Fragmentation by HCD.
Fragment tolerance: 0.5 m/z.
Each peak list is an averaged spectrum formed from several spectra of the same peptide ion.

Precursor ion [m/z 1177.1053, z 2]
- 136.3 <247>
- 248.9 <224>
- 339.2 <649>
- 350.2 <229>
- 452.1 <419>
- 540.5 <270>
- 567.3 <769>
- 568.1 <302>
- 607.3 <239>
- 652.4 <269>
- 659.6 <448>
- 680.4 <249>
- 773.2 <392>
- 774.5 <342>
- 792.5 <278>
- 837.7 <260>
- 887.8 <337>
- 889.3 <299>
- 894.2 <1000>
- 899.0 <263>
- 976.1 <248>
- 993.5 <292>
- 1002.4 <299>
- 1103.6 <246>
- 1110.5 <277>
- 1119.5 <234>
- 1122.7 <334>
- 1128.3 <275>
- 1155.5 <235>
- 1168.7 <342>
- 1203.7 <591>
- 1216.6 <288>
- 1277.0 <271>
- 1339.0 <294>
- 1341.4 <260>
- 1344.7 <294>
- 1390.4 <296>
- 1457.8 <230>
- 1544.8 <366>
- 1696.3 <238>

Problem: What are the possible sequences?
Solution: Q[Gln->pyro-Glu]NLLDIESLKVDDLDIHAYR, probability 99%

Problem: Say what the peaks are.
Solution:
y15++	894.2
b5	567.3
b3	339.2
b4	452.1
y13++	773.2
y13	1544.8
y6	774.5
y8	1002.4
y11	1344.7
y10	1216.6
b7-NH3	792.5
a6	652.4
y14++	837.7
b6	680.4
Y immonium	136.3
b10-H2O	1119.5
y12	1457.8

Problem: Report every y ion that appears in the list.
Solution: y6, y8, y10, y11, y12, y13, y14 and y15.

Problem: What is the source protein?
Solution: Chain length determinant protein (wzzB, P76372), residues 260 to 279.

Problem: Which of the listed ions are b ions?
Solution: b3, b4, b5 and b6.

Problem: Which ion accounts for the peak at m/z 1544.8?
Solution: m/z 1544.8 is due to y13, that is, the last 13 residues (SLKVDDLDIHAYR), charge 1+.